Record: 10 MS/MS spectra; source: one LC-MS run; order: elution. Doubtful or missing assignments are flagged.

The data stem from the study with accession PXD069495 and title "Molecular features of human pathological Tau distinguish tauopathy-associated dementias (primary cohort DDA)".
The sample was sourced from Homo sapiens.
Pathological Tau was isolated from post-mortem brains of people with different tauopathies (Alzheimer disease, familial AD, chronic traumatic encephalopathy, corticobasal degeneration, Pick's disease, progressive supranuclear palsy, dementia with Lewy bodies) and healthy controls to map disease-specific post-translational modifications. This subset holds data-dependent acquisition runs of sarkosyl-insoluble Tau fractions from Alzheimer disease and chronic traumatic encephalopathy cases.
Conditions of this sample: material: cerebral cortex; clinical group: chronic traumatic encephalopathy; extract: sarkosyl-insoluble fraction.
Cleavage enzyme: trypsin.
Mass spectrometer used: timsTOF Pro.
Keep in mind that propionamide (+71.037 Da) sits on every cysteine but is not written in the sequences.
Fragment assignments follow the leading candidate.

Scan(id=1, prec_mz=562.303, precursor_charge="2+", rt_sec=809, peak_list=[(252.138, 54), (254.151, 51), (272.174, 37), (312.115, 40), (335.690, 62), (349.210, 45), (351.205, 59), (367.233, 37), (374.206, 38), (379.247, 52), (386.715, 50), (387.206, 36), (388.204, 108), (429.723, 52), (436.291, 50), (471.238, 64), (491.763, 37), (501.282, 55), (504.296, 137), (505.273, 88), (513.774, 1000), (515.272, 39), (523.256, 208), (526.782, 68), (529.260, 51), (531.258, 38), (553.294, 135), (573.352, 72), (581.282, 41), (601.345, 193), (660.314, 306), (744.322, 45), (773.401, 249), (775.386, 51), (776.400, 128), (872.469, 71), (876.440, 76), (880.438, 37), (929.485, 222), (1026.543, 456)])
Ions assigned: 349.210 -> y3 +TTK; 523.256 -> y4 +C; 660.314 -> y5 +H; 773.401 -> y6 +L; 387.206 -> y6 2+; 872.469 -> y7 +V; 929.485 -> y8 +G; 1026.543 -> y9 +P; 513.774 -> y9 2+; 252.138 -> b3 +PPG; 351.205 -> b4 +V; 601.345 -> b6 +LH; 775.386 -> b7 +C; 388.204 -> b7 2+; 876.440 -> b8 +T; 429.723 -> b8-H2O 2+; 573.352 -> a6; 553.294 -> p-H2O 2+; 254.151 -> PGV internal; 312.115 -> HC internal; 367.233 -> PGVL internal; 504.296 -> PGVLH internal
Best hit: PPGVLHCTTK
How sure: 99%
Calculated mass: 1122.5856 Da
Intensity explained: 79%
Order not fixed by the main ion series: T9-K10

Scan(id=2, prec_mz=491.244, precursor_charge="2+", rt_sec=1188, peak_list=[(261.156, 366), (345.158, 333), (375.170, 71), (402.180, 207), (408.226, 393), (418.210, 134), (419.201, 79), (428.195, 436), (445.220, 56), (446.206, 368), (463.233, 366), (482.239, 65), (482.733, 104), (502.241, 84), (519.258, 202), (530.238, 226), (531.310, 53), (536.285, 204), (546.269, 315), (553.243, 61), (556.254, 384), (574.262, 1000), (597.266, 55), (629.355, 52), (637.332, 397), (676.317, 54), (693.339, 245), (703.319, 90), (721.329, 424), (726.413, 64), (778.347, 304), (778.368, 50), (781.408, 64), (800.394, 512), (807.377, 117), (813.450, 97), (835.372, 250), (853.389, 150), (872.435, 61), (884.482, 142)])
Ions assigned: no assignments
Best hit: no confident match

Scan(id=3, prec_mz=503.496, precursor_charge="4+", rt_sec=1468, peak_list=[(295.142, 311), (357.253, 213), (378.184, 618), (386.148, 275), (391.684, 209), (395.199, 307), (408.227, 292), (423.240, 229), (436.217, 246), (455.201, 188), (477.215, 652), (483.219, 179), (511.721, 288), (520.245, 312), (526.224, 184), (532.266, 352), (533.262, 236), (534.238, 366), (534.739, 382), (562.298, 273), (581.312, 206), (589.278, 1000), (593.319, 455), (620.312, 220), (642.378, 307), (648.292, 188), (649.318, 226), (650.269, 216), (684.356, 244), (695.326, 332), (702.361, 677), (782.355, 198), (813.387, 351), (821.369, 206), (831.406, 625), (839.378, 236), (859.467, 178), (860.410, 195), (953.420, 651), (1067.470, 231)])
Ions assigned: 378.184 -> y3 +CGK; 589.278 -> y6 +GT[Dehydrated]A; 295.142 -> y6 2+; 702.361 -> y7 +L; 831.406 -> y8 +E; 395.199 -> b4; 532.266 -> b5 +H; 695.326 -> b6 +Y; 782.355 -> b7 +S; 391.684 -> b7 2+; 839.378 -> b8 +G; 953.420 -> b9 +N; 477.215 -> b9 2+; 1067.470 -> b10 +N; 534.238 -> b10 2+; 684.356 -> y7-H2O; 813.387 -> y8-H2O; 821.369 -> b8-H2O; 386.148 -> GT[Dehydrated]AC internal; 534.739 -> b10 2+ iso1
Best hit: TGVHHYSGNNIELGT[Dehydrated]ACGK
How sure: 80%

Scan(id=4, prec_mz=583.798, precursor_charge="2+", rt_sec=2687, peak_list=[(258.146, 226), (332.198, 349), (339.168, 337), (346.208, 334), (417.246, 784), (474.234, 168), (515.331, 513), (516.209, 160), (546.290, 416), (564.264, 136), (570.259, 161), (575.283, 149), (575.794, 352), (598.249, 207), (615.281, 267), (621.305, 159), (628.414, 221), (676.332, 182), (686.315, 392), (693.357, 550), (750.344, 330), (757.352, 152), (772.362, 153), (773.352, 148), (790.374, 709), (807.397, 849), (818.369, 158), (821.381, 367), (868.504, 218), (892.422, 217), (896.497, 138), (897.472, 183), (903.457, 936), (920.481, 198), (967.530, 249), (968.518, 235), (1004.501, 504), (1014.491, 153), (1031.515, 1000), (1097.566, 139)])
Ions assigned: 346.208 -> y3 +AQK; 417.246 -> y4 +A; 546.290 -> y5 +E; 693.357 -> y6 +F; 807.397 -> y7 +N; 920.481 -> y8 +L; 474.234 -> b4; 621.305 -> b5 +F; 750.344 -> b6 +E; 821.381 -> b7 +A; 892.422 -> b8 +A; 258.146 -> y2-NH3; 676.332 -> y6-NH3; 790.374 -> y7-NH3; 903.457 -> y8-NH3; 332.198 -> a3; 575.283 -> p-NH3 2+
Best hit: YT[Dehydrated]LNFEAAQK
How sure: 85%
Calculated mass: 1165.5768 Da
Intensity explained: 53%
Order not fixed by the main ion series: Y1-T2, Q9-K10

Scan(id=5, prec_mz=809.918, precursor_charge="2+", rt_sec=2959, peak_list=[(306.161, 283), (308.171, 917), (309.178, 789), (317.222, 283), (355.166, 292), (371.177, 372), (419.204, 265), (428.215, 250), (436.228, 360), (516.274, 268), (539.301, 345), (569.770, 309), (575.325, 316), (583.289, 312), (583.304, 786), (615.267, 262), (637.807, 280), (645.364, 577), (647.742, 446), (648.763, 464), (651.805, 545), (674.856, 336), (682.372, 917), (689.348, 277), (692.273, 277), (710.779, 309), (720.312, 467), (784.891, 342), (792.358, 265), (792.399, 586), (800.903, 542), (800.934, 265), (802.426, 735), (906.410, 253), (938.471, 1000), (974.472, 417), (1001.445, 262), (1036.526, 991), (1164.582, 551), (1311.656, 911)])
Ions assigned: 317.222 -> y3 +AVK; 645.364 -> y6 +AQE; 1036.526 -> y9 +VEY; 1164.582 -> y10 +Q; 1311.656 -> y11 +F; 308.171 -> b3 +GHL; 583.304 -> b5 +FQ; 682.372 -> b6 +V; 974.472 -> b8 +EY; 651.805 -> b11 2+ +AQE; 800.903 -> p-H2O 2+; 428.215 -> QEAV internal
Best hit: GHLFQVEYAQEAVK
How sure: 85%
Calculated mass: 1617.8151 Da
Intensity explained: 42%
Specificity: one end was not made by the enzyme
Order not fixed by the main ion series: G1-L3, E7-Y8, A9-E11, A12-K14

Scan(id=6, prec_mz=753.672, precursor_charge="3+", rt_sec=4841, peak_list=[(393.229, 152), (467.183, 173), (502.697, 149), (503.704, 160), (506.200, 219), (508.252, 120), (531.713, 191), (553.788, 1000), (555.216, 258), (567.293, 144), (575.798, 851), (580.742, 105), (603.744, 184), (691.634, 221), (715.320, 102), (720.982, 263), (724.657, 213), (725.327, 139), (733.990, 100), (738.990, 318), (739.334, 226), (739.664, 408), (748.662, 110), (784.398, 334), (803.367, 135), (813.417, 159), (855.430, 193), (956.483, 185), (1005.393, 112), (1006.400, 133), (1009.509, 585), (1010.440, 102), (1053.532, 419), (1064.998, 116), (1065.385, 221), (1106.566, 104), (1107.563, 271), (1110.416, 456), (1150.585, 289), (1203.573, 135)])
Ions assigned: 393.229 -> y3 +FAR; 508.252 -> y4 +D; 784.398 -> y6 +YI; 855.430 -> y7 +A; 956.483 -> y8 +T; 1053.532 -> y9 +P; 1150.585 -> y10 +P; 575.798 -> y10 2+
Best hit: VPADTEVVCAPPTAYIDFAR with an iron(III) ion in place of three protons (+52.911 Da) (unlocalised)
How sure: 40%

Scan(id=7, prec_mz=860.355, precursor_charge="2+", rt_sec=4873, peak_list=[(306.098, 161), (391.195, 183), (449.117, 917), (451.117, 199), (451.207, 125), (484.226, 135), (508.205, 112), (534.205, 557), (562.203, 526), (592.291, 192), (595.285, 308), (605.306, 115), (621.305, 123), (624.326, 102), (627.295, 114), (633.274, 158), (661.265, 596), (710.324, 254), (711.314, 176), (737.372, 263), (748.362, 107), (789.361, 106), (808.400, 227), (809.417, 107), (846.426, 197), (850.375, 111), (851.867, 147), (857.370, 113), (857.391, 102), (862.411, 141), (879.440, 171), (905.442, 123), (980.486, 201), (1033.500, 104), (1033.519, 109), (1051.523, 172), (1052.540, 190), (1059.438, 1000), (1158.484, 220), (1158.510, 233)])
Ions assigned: 391.195 -> y3 +SER; 595.285 -> y5 +GF; 1059.438 -> y9; 1158.510 -> y10 +V; 449.117 -> b3 +[Formyl]-MCD; 562.203 -> b4 +L; 661.265 -> b5 +V; 627.295 -> y11-H2O 2+; 306.098 -> a2; 534.205 -> a4; 633.274 -> a5
Best hit: [Formyl]-MCDLVSDFDGFSER
How sure: 90%
Calculated mass: 1718.6916 Da
Intensity explained: 52%
Order not fixed by the main ion series: M1-D3, S6-D9, G10-F11, S12-R14

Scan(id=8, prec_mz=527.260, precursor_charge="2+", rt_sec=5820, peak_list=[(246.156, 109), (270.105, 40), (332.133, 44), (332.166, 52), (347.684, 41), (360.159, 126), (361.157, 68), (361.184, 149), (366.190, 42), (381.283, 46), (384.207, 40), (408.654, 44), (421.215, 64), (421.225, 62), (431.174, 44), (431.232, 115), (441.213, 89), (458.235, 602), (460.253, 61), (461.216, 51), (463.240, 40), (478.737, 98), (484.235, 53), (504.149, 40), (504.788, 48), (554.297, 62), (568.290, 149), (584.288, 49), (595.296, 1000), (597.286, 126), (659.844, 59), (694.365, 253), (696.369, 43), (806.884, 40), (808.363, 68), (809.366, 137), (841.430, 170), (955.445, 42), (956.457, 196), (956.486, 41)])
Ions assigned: 246.156 -> y2 +AR; 361.184 -> y3 +D; 458.235 -> y4 +P; 595.296 -> y5 +H; 694.365 -> y6 +V; 347.684 -> y6 2+; 841.430 -> y7 +F; 421.215 -> y7 2+; 956.457 -> y8 +D; 478.737 -> y8 2+; 360.159 -> b3 +PDF; 808.363 -> b7; 441.213 -> b4-H2O; 332.166 -> a3
Best hit: PDFVHPDAR
How sure: 99%
Calculated mass: 1052.5039 Da
Intensity explained: 66%
Specificity: one end was not made by the enzyme
Order not fixed by the main ion series: A8-R9

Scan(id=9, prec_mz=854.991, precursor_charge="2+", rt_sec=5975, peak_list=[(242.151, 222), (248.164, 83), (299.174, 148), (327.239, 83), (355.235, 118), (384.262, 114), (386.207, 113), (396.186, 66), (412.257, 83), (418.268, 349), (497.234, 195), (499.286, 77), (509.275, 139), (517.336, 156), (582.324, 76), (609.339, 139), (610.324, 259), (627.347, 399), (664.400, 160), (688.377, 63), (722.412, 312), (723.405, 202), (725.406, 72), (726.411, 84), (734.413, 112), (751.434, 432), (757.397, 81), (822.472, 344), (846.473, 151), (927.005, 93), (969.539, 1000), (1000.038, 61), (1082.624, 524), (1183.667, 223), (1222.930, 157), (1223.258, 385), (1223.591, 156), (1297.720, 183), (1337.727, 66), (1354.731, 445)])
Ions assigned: 248.164 -> y2 +TK; 418.268 -> y4 +GI; 517.336 -> y5 +V; 664.400 -> y6 +F; 751.434 -> y7 +S; 822.472 -> y8 +A; 969.539 -> y9 +F; 1082.624 -> y10 +I; 1183.667 -> y11 +T; 1297.720 -> y12 +N; 1354.731 -> y13 +G; 734.413 -> y14 2+ +L; 242.151 -> b3 +GAI; 355.235 -> b4 +L; 412.257 -> b5 +G; 627.347 -> b7 +NT; 1337.727 -> y13-NH3; 725.406 -> y14-H2O 2+; 509.275 -> b6-NH3; 609.339 -> b7-H2O; 610.324 -> b7-NH3; 722.412 -> b8-H2O; 723.405 -> b8-NH3; 327.239 -> a4; 384.262 -> a5; 846.473 -> p-NH3 2+; 386.207 -> LGNT internal
Best hit: GAILGNTIFASFVGITK
How sure: 99%
Calculated mass: 1707.9560 Da
Intensity explained: 80%
Specificity: one end was not made by the enzyme
Order not fixed by the main ion series: G1-I3, G14-I15, T16-K17

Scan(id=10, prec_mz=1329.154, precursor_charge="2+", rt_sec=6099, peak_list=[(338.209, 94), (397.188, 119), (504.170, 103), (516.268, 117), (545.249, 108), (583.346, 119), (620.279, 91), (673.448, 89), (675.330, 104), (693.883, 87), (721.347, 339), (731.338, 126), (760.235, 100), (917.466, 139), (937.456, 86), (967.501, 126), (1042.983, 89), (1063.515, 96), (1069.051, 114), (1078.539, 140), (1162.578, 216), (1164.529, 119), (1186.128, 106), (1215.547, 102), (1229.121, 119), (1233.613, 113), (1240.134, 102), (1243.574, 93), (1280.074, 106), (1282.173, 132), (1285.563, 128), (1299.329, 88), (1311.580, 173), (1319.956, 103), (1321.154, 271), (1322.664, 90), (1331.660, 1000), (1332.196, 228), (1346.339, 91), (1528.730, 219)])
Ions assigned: 721.347 -> y7; 967.501 -> y9 +FV; 1528.730 -> y14
Best hit: LSSIVGLEEEAQSFAQFVTTGESAR via the M+1 peak
How sure: 50%